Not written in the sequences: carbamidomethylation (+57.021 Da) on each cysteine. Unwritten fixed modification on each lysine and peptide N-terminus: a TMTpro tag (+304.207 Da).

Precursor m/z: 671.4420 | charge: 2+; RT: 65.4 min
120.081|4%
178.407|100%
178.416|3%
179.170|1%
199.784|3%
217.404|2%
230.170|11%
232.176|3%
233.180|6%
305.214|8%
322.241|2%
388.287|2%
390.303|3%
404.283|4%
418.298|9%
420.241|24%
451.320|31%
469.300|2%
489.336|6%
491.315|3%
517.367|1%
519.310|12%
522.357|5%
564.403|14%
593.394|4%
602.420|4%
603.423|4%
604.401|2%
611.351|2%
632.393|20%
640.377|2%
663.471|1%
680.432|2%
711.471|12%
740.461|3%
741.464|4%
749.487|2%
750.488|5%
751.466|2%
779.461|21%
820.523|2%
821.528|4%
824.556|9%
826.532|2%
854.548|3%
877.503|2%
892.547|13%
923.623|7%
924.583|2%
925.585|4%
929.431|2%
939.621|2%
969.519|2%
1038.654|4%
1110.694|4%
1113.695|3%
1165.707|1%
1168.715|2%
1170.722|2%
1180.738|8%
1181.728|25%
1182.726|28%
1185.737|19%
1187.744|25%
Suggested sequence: LALFAAK [90%]
PTMs: only the fixed ones
Molecular formula: C52[13C]14H110N10[15N]4O14
Precursor error: +1.3 ppm
Explained intensity: 16%
Protein match: Histone-lysine N-methyltransferase SETMAR (SETMAR, Q53H47)
Peak identities: 451.320: y(1); 418.298: b(1); 305.214: cleaved tag; 489.336: b(2); 522.357: y(2); 120.081: imm(F); 602.420: b(3); 593.394: y(3); 390.303: a(1); 740.461: y(4); 749.487: b(4); 820.523: b(5); 924.583: y(6)

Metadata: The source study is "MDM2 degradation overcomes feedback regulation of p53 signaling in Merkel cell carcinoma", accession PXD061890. Material from Homo sapiens was analysed. The proteins had been digested by trypsin. Mass spectrometer Orbitrap Fusion Lumos, fragmentation HCD.